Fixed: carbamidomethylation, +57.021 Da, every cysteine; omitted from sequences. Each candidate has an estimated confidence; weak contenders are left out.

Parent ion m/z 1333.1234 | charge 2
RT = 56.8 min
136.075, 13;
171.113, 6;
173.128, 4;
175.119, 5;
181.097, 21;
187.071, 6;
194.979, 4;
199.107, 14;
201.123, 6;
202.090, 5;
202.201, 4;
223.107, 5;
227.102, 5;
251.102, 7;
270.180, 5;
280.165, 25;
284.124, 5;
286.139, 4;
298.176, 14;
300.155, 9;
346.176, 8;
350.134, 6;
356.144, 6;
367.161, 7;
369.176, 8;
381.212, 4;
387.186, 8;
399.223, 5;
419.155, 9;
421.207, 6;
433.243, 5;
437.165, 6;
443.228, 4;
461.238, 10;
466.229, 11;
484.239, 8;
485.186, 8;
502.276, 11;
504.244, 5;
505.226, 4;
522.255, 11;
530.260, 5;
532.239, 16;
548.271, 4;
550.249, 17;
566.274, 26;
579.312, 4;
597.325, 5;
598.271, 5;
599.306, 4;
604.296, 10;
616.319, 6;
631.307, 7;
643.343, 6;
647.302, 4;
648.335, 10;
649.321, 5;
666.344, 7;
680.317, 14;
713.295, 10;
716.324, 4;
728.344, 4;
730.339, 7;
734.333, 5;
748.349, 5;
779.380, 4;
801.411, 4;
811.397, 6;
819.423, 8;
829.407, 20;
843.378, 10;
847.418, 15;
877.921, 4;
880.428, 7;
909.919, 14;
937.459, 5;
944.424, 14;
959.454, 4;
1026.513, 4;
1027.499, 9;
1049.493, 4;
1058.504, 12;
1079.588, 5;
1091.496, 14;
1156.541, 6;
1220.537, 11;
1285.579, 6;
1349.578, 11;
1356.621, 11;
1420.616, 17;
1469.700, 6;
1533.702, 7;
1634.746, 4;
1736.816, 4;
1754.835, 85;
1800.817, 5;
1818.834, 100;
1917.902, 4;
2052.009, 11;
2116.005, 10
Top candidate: YSIGEPTVPSTLAEEFTYNPFM(ox)R
Match probability: 0.99
Molecular formula: C121H177N27O39S
Calculated mass: 2664.2418 Da
Mass error: -3.6 ppm
Explained intensity: 76%
Backbone bonds with an ion: 17 of 22
Protein's organism: Homo sapiens
Order not shown by the fragments: Y1-S2, I3-G4, P9-S10, P20-M22
Identified fragments:
1818.83	y15
1754.84	y15-CH4SO
566.27	y4
280.17	internal-PTV-H2O
181.10	internal-PT-H2O
829.41	b8-H2O
1420.62	y11
550.25	b5
532.24	b5-H2O
847.42	b8
680.32	y5
909.92	y15++
199.11	internal-PT
298.18	internal-PTV
1091.50	y8
944.42	y7
136.08	imm(Y)
1058.50	y18++
522.26	a5
1220.54	y9
502.28	y4-CH4SO
2052.01	y18-CH4SO
1349.58	y10
1356.62	y11-CH4SO
843.38	y6
2116.01	y18
300.16	internal-IGE
1027.50	y8-CH4SO
387.19	internal-SIGE
346.18	b3-H2O
819.42	a8
251.10	b2
730.34	b7-H2O
880.43	y7-CH4SO
1533.70	y12
1285.58	y10-CH4SO
421.21	b4
171.11	internal-IG
1156.54	y9-CH4SO
201.12	internal-SI
1469.70	y12-CH4SO
187.07	internal-GE
616.32	y5-CH4SO
175.12	y1
748.35	b7
227.10	internal-EP
399.22	internal-PSTL
284.12	internal-GEP
1800.82	y15-H2O
223.11	a2
1917.90	y16
647.30	b6
877.92	y15-CH4SO++
779.38	y6-CH4SO
599.31	internal-PSTLAE
173.13	internal-SI-CO
1634.75	y13
286.14	internal-PST
959.45	y16++
1049.49	y18-H2O++

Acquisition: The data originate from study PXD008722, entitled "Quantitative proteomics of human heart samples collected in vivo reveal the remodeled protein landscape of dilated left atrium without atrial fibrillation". This sample is of Homo sapiens origin. Sample details: material: right atrium biopsy; clinical group: mitral valve regurgitation; fraction: 3. Digestion enzyme: trypsin. For these measurements the instrument was Q Exactive and fragmentation was done by HCD.